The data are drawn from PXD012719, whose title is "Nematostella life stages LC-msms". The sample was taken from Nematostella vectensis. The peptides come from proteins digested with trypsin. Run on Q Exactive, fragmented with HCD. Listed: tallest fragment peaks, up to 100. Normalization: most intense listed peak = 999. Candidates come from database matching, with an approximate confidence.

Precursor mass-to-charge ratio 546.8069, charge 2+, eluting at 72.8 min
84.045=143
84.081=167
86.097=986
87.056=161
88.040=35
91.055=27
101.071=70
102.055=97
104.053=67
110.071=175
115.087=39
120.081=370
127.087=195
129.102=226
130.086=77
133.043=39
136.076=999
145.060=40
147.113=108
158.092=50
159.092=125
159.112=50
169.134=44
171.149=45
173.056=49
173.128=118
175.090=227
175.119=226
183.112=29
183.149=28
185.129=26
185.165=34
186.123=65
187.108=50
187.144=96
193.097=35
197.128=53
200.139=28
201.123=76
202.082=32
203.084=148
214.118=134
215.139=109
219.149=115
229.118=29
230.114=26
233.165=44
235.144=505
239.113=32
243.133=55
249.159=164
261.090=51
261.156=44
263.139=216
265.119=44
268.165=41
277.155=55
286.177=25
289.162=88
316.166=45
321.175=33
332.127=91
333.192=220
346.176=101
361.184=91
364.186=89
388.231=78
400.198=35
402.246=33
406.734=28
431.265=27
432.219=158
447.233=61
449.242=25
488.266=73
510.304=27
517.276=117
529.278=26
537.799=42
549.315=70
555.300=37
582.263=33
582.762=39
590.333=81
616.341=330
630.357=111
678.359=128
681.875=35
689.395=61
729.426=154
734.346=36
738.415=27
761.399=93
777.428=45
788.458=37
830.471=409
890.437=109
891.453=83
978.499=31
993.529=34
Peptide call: VYTLALAGER, high, 99%
Calculated monoisotopic mass: 1091.5975 Da | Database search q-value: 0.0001 | Species: Nematostella vectensis | Observed mass: 1091.599 Da
Peak labels:
- 175.119: y1
- 361.184: y3
- 432.219: y4
- 616.341: y6
- 729.426: y7
- 830.471: y8
- 993.529: y9
- 263.139: b2
- 364.186: b3
- 158.092: y1-NH3
- 406.734: y8-H2O++
- 488.266: y9-H2O++
- 346.176: b3-H2O
- 235.144: a2
- 537.799: precursor-H2O++
- 185.129: int LA
- 187.144: int TL-CO
- 197.128: int TL-H2O
- 215.139: int TL
- 265.119: int YT
- 268.165: int TLA-H2O
- 286.177: int TLA
- 449.242: int YTLA
- 84.045: imm. E-H2O
- 86.097: imm. L/I
- 102.055: imm. E
- 136.076: imm. Y